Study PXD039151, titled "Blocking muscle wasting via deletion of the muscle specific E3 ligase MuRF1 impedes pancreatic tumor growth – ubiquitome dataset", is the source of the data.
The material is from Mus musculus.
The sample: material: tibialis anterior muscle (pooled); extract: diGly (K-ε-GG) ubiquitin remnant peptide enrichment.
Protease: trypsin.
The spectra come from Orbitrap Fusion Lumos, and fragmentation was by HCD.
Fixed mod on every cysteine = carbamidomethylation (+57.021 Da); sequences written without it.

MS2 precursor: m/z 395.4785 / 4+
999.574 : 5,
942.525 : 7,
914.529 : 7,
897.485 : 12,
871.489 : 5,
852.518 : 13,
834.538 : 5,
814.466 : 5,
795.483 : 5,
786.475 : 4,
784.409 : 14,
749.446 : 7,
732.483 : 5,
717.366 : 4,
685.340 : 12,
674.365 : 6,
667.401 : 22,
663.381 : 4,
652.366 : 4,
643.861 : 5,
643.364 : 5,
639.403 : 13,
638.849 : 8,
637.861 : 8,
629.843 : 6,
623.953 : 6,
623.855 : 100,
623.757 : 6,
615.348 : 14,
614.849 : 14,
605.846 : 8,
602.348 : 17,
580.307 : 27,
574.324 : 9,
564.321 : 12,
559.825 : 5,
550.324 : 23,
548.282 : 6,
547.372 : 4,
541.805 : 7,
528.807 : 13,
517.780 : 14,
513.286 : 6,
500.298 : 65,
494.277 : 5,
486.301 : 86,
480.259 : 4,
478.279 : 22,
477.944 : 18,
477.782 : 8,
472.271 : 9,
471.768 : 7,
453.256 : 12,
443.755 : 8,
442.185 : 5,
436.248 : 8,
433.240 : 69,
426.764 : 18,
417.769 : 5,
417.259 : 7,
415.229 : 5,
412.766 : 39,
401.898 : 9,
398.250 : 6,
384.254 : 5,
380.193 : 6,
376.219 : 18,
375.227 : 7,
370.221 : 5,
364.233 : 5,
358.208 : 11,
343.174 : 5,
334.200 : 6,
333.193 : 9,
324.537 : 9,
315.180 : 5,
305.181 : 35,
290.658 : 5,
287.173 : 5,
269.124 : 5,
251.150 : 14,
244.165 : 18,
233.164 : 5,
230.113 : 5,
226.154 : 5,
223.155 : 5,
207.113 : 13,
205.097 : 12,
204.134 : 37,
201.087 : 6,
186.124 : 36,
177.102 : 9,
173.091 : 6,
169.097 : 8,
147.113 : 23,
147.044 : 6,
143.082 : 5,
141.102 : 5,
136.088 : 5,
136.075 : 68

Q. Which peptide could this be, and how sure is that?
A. FGKFIRIHFGATGK (0.99)

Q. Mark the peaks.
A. 623.855 (y11(2+)); 433.240 (y5); 500.298 (b8(2+)); 204.134 (y2); 186.124 (y2-H2O); 305.181 (y3); 580.307 (y6); 147.113 (y1); 550.324 (y10(2+)); 478.279 (y13(3+)+i); 477.944 (y13(3+)); 376.219 (y4); 602.348 (b10(2+)); 615.348 (y11-NH3(2+)); 251.150 (internal IH); 614.849 (y11-H2O(2+)); 205.097 (b2); 358.208 (y4-H2O); 401.898 (b10(3+)); 333.193 (b3); 177.102 (a2); 637.861 (b11(2+)); 375.227 (b6(2+)); 749.446 (b6); 541.805 (y10-NH3(2+)); 417.259 (internal FIR); 173.091 (internal AT); 315.180 (b3-H2O); 290.658 (y6(2+)); 230.113 (internal GAT); 223.155 (internal IH-CO); 415.229 (y5-H2O); 287.173 (y3-H2O); 480.259 (b4); 717.366 (y7)

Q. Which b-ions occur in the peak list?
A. b2, b3, b4, b6, b8, b10 and b11.

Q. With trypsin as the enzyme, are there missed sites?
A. 2 missed, following K3 and R6.

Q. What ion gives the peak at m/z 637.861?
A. m/z 637.861 is labelled b11(2+), which refers to the first 11 residues (FGKFIRIHFGA), charge 2+.

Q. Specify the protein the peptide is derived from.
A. Myosin-4 (Myh4, Q5SX39), residues 247 to 260; number of other genes with the same peptide: 3.